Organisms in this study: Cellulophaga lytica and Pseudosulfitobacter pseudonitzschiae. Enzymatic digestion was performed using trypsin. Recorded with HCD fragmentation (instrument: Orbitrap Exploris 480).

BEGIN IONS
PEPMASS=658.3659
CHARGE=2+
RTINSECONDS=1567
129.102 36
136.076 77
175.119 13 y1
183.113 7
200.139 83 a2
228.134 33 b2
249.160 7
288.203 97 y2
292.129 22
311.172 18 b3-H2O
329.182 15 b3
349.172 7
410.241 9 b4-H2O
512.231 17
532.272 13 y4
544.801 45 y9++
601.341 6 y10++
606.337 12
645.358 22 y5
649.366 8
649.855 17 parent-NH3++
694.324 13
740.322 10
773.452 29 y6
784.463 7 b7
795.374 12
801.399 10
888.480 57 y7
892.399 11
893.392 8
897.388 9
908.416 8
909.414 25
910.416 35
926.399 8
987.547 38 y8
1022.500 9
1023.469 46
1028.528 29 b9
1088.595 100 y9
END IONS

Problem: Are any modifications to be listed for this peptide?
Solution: No, none.

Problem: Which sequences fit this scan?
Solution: NITVDKIEDLR (confidence 0.99)